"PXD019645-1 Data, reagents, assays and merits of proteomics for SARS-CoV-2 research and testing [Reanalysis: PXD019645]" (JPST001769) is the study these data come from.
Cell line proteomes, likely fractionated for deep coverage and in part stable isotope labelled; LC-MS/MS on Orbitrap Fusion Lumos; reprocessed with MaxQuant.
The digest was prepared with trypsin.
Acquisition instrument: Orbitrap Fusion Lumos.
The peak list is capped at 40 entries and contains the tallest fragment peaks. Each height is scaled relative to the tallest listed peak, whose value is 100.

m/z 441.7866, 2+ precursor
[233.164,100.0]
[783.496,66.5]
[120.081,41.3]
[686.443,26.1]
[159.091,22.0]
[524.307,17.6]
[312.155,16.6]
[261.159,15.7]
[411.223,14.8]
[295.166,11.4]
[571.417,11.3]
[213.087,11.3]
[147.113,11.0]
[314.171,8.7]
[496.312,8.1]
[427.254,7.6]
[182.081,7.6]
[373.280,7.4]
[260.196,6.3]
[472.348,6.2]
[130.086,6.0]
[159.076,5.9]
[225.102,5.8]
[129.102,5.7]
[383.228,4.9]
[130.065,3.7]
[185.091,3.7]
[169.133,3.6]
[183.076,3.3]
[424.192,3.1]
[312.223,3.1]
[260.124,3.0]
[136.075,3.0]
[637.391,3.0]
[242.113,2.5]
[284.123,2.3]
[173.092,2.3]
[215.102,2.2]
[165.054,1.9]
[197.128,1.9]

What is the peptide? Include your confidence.
VPDVVLIK
How sure: confident, 99%
Next best: none found

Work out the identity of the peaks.
- 147.113: y1
- 260.196: y2
- 373.280: y3
- 472.348: y4
- 571.417: y5
- 686.443: y6
- 783.496: y7
- 197.128: b2
- 312.155: b3
- 411.223: b4
- 129.102: y1-H2O
- 130.086: y1-NH3
- 169.133: a2
- 383.228: a4
- 314.171: DVV internal
- 427.254: DVVL internal
- 524.307: PDVVL internal
- 637.391: PDVVLI internal